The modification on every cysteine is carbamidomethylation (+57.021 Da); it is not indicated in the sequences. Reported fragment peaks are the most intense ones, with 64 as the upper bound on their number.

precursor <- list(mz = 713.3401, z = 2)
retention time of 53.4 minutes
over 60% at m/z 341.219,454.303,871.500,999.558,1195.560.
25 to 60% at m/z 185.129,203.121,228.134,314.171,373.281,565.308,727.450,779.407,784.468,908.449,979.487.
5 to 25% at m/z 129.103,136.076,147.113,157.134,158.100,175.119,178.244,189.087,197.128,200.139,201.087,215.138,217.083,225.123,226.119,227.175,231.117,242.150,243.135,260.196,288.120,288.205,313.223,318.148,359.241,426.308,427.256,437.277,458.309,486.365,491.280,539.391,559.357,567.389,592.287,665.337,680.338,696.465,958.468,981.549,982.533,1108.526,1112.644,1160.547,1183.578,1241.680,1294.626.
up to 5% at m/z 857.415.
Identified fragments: imm Y at 136.08; y1 at 175.12; a2 at 203.12; b2 at 231.12; int. SEA at 288.12; y2 at 288.21; b3 at 318.15; y4 at 565.31; y5 at 680.34; y6 at 779.41; y7 at 908.45; y8 at 979.49; y9 at 1108.53; y10 at 1195.56; y11 at 1294.63
Sequences that fit: {"MVSEAEVDYNLR": 0.99}
Modifications: none
Chemical formula: C60H96N16O22S
Monoisotopic mass: 1424.6606 Da
Matched intensity: 28%
Backbone bonds with an ion: 10 of 11
Residues the ladder does not order: Y9-N10

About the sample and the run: Sample species: Moorella thermoacetica ATCC 39073. Experimental condition: strain: ATCC 39073. The peptides come from proteins digested with trypsin. Run on Orbitrap Fusion Lumos, fragmented with HCD.